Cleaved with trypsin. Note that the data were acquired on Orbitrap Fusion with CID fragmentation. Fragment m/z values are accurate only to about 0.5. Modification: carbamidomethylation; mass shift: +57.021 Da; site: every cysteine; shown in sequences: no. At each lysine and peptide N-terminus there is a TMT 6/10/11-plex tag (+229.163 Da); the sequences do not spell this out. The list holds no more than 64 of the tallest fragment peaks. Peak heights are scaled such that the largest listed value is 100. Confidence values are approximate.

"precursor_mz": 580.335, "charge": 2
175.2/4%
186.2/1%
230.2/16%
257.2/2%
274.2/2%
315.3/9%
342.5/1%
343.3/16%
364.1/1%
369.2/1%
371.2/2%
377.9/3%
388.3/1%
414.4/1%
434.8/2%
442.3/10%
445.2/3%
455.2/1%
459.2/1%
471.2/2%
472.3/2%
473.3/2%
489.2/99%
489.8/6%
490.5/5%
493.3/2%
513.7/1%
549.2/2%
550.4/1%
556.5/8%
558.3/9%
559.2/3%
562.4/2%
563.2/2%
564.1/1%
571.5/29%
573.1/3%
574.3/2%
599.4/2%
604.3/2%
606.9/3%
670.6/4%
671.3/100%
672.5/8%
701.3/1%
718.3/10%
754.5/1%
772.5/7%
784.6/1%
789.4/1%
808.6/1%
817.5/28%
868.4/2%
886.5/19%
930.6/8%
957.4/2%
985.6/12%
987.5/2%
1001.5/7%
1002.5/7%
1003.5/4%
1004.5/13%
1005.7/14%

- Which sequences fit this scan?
  IVNDTNVR
P(correct): 0.99
Could also be: none in contention

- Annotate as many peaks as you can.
  175.2	y1
274.2	y2
388.3	y3
489.2	y4
604.3	y5
718.3	y6
817.5	y7
343.3	b1
442.3	b2
556.5	b3
671.3	b4
772.5	b5
886.5	b6
985.6	b7
472.3	y4-NH3
315.3	a1
571.5	prec-H2O²⁺